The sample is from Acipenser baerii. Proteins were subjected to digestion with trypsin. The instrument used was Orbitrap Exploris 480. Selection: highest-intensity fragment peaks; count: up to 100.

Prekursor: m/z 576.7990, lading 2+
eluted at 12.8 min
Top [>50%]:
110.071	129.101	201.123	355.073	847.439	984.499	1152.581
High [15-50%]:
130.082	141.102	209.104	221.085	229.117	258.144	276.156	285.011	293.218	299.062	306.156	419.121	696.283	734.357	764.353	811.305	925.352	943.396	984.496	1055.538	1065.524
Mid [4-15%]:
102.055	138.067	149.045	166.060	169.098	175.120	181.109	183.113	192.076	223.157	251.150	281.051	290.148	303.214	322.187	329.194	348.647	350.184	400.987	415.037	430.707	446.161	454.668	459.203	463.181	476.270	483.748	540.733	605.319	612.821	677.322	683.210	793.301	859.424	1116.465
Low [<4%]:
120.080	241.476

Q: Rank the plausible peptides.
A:
- PAHIEESLEK (confidence 99%)

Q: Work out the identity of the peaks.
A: 102.055 = E immonium, 110.071 = H immonium, 129.101 = y1-H2O, 141.102 = a2, 169.098 = b2, 258.144 = y2-H2O, 276.156 = y2, 306.156 = b3, 322.187 = internal AHI, 476.270 = y4, 483.748 = y8-H2O++, 605.319 = y5, 677.322 = b6, 734.357 = y6, 764.353 = b7, 847.439 = y7, 859.424 = b8-H2O, 984.499 = y8, 1055.538 = y9

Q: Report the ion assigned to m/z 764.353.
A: That peak, m/z 764.353, is b7: the first 7 residues (PAHIEES), charge 1+.

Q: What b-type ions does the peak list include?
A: b2, b3, b6 and b7.

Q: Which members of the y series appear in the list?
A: y2, y4, y5, y6, y7, y8 and y9.